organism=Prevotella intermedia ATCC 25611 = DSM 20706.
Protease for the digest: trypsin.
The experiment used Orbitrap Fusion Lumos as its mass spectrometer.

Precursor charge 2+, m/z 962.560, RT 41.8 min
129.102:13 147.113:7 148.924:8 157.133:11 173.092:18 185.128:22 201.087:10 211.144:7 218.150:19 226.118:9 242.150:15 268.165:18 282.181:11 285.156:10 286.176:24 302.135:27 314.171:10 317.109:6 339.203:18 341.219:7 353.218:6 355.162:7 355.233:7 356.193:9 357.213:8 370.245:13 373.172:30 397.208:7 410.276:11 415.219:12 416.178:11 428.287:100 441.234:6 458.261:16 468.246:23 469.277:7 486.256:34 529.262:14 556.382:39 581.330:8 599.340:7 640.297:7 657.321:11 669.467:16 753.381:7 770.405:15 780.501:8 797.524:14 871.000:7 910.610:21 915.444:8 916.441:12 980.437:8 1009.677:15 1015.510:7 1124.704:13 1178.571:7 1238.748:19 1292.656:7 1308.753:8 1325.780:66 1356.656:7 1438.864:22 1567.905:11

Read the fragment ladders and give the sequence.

The neutral mass calculated from the precursor m/z 962.560 and charge 2+ is 1923.105 Da.

Reading the y ions from the C-terminus, with water plus a proton (19.018) as the start:
y1 147.113: +128.095 = K
y2 218.150: +71.037 = A
y4 428.287: +210.137 = a gap that fits L/I + P (order open)
y5 556.382: +128.095 = K
y6 669.467: +113.085 = L/I
y7 797.524: +128.057 = Q
y8 910.610: +113.086 = L/I
y9 1009.677: +99.067 = V
y10 1124.704: +115.027 = D
y11 1238.748: +114.044 = N
y12 1325.780: +87.032 = S
y13 1438.864: +113.084 = L/I
y14 1567.905: +129.041 = E
Beyond the last y ion, up to the whole peptide (MH+): 356.21 = a gap of unknown composition

b ladder, read from the N-terminal end, beginning with a proton (1.007):
b2 185.128: +184.121 = a gap that fits A + L/I (order open)
b3 286.176: +101.048 = T
b4 357.213: +71.037 = A
b5 486.256: +129.043 = E
b6 599.340: +113.084 = L/I
b? 915.444: +316.104 = a gap of unknown composition

So far the sequence reads {184.121}TAELSNDVLQLK{210.137}AK, with masses in place of the unread parts. I and L are not distinguished.

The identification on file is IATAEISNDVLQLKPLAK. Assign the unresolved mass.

184.121 = IA (calculated 184.121)
210.137 = PL (calculated 210.137)
The whole peptide comes to 1923.104 Da, against 1923.105 measured.

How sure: high
Annotated peaks: y(1)-H2O 129.10, y(1) 147.11, a(2) 157.13, int(AT) 173.09, b(2) 185.13, int(AE) 201.09, int(PL) 211.14, y(2) 218.15, int(LQ) 242.15, b(3)-H2O 268.17, int(PLA) 282.18, b(3) 286.18, int(TAE) 302.14, int(AEI) 314.17, int(SND) 317.11, b(4)-H2O 339.20, int(VLQ) 341.22, int(LQL) 355.23, b(4) 357.21, int(QLK) 370.25, int(ATAE) 373.17, y(4)-H2O 410.28, int(TAEI) 415.22, int(SNDV) 416.18, y(4) 428.29, a(5) 458.26, b(5)-H2O 468.25, b(5) 486.26, y(5) 556.38, b(6)-H2O 581.33, b(6) 599.34, y(6) 669.47, y(7)-NH3 780.50, y(7) 797.52, y(8) 910.61, b(9) 915.44, y(9) 1009.68, y(10) 1124.70, y(11) 1238.75, y(12)-NH3 1308.75, y(12) 1325.78, y(13) 1438.86, y(14) 1567.91